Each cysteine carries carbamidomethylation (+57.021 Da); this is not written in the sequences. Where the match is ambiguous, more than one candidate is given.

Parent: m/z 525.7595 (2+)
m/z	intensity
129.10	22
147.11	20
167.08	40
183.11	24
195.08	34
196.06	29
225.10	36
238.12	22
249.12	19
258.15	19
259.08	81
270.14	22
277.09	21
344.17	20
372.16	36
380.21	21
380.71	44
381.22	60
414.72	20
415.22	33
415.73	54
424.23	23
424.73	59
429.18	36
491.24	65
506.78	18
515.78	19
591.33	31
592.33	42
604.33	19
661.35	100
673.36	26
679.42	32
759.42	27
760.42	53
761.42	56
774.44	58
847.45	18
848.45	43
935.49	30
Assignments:
147.11 y_1
491.24 y_4
604.33 y_5
661.35 y_6
774.44 y_7
277.09 b_2
129.10 y_1-H2O
258.15 y_2-H2O
259.08 b_2-H2O
429.18 b_4-H2O
Candidates: {"EM[Oxidation]IGLTNEK": "99%"}
Modifications: oxidation on M2 | Molecular formula: C43H75N11O17S | Monoisotopic mass: 1049.5063 Da | Precursor mass error: -1.8 ppm | Intensity explained: 31% | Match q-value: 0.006 | Residues whose order the peaks leave open: E1-M2, T6-E8

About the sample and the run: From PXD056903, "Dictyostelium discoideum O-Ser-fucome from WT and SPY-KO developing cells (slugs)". The analysed material came from Dictyostelium discoideum. Sample details: strain: AX3; genotype: wild type; treatment: immunoprecipitation with anti-O-Ser-fucose antibody; extract: anti-FOS immunoprecipitate. Protease for the digest: trypsin. Instrument: Q Exactive Plus; fragmentation: HCD.